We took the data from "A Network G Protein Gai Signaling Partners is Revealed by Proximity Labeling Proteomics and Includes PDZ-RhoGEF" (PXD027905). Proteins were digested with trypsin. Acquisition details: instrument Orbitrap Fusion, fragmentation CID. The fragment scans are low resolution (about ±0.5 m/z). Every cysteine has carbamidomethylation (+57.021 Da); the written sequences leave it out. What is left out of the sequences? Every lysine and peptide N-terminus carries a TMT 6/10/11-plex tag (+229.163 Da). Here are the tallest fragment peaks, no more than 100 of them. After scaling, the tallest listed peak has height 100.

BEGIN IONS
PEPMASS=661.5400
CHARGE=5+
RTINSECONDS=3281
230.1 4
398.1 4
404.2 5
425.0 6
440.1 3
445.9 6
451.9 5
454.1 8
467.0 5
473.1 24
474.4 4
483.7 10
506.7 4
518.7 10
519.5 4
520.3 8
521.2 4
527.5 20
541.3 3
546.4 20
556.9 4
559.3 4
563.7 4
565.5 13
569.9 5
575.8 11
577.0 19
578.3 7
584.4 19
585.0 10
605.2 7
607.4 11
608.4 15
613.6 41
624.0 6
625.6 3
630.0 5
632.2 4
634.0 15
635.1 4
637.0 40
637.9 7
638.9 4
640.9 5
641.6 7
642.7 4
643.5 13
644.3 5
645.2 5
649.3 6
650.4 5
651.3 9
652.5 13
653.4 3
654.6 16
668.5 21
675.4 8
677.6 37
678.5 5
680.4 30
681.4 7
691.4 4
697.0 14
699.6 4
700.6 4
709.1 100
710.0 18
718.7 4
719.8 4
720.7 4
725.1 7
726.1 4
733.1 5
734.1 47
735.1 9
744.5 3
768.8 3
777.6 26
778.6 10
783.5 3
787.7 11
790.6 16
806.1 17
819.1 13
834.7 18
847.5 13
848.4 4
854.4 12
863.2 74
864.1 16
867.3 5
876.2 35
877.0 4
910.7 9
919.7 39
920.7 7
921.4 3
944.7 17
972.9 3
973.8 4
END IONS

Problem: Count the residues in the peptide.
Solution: 31 residues.

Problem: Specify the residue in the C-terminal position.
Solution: R, that is, arginine.

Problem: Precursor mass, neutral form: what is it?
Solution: 3302.664 Da; that is (m/z − 1.00728) times 5.

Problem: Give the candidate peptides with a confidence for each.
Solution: YGSGGGSKGGSISGGGYGSGGGKHSSGGGSR - 99%

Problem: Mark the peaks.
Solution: y(6) (520.3); y(6) M+1 (521.2); y(15)^3 (527.5); y(16)^3 (546.4); y(17)^3 (565.5); b(8)^2 (577.0); y(7) (607.4); y(11)^2 (608.4); y(19)^3 (613.6); b(10)^2 (634.0); y(12)^2 (637.0); b(5) (651.3); b(11)^2 (677.6); y(14)^2 (709.1); b(12)^2 (734.1); y(8) (744.5); b(13)^2 (777.6); y(15)^2 (790.6); b(14)^2 (806.1); y(16)^2 (819.1); b(15)^2 (834.7); y(17)^2 (847.5); b(16)^2 (863.2); y(18)^2 (876.2); y(19)^2 (919.7); b(17)^2 (944.7)

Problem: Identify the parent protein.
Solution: Keratin, type II cytoskeletal 2 epidermal (KRT2, P35908), residues 573 to 603.

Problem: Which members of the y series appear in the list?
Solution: y6, y7, y8, y11, y12, y14, y15, y16, y17, y18 and y19.